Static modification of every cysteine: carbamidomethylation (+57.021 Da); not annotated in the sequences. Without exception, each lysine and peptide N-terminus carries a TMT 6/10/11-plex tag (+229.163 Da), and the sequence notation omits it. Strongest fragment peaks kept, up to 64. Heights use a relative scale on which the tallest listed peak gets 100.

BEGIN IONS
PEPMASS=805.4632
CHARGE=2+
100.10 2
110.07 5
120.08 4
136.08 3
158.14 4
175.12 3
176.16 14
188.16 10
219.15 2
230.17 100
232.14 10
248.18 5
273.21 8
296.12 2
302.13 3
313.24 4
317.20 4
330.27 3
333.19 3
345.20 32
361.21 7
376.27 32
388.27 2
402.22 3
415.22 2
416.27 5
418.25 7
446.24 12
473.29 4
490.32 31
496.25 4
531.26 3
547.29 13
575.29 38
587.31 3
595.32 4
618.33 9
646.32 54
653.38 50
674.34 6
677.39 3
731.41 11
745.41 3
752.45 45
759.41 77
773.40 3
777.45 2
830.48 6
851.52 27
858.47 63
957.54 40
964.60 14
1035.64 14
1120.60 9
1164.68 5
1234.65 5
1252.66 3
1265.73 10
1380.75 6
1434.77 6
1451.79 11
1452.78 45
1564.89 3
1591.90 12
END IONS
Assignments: 230.17 [tag ion], 759.41 [b(5)], 858.47 [b(6)], 646.32 [b(4)], 653.38 [y(3)], 752.45 [y(4)], 957.54 [b(7)], 575.29 [b(3)], 376.27 [y(1)], 345.20 [b(1)], 490.32 [y(2)], 851.52 [y(5)], 1035.64 [y(7)], 964.60 [y(6)], 547.29 [a(3)], 446.24 [b(2)], 731.41 [a(5)], 1265.73 [y(9)], 1120.60 [b(8)], 618.33 [a(4)], 418.25 [a(2)], 830.48 [a(6)], 1164.68 [y(8)], 1234.65 [b(9)], 317.20 [a(1)], 473.29 [y(2)-NH3], 136.08 [Imm-Y], 302.13 [int(TEA)], 415.22 [int(TEAL)]
Ranking:
  DTEALVVYNK	near certain, 99%
Modifications: only the fixed ones | Chemical formula: C67[13C]8H122N14[15N]2O22 | Precursor error: -0.6 ppm | Intensity explained: 77% | Bond coverage: 9 of 9 | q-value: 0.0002 | Protein: Acyl-CoA synthetase family member 2, mitochondrial (NEMVEDRAFT_v1g219471, A7SYF0) | Observed mass: 1608.912 Da | Residues whose order the peaks leave open: none

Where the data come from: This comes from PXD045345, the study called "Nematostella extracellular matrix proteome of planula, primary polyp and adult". The sample was prepared from Nematostella vectensis. Conditions of this sample: material: decellularized mesoglea (extracellular matrix). Protease: trypsin. The instrument was Q Exactive.